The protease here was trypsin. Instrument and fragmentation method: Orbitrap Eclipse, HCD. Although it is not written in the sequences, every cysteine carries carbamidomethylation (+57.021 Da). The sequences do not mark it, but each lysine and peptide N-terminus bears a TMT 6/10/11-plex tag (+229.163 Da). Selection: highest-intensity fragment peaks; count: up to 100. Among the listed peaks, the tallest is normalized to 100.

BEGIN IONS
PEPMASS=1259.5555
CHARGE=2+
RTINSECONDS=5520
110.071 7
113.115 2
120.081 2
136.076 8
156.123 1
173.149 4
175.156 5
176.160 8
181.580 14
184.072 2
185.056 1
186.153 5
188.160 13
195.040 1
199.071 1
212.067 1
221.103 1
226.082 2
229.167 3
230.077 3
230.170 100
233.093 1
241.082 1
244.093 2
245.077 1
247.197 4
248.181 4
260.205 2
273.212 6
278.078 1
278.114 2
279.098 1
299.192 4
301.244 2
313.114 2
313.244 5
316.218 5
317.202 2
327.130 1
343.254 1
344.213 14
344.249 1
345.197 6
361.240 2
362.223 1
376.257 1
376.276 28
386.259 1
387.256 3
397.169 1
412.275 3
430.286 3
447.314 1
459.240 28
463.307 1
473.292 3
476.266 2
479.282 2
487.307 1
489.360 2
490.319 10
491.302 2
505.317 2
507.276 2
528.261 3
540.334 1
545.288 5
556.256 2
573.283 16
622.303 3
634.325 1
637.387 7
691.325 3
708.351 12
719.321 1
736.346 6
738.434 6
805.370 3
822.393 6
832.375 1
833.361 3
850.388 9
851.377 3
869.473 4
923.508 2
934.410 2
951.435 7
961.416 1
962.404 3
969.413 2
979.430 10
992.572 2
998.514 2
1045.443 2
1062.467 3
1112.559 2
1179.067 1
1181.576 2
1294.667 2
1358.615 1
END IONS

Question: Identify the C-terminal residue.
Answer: Lysine (K)

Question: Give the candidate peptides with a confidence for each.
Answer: NDNYNEM(ox)LS(ph)NEMTFNK (firm, 99%)

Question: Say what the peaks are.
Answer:
mz,ion
120.08,Imm-F
136.08,Imm-Y
230.17,whole tag
316.22,a1+
344.21,b1+
376.28,y1+
459.24,b2+
473.29,y2-NH3+
490.32,y2+
545.29,a3+
556.26,b3-NH3+
573.28,b3+
637.39,y3+
708.35,a4+
719.32,b4-NH3+
736.35,b4+
738.43,y4+
822.39,a5+
832.38,b5-H2O+
833.36,b5-NH3+
850.39,b5+
869.47,y5+
951.44,a6+
961.42,b6-H2O+
962.40,b6-NH3+
979.43,b6+
998.51,y6+
1062.47,b7-CH4SO+
1112.56,y7+
1181.58,y8-H3PO4+
1294.67,y9-H3PO4+

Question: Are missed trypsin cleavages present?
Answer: The peptide contains none.

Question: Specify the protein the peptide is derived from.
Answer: Uncharacterized protein (PF3D7_1358400, A0A5K1K9A9), residues 56 to 71.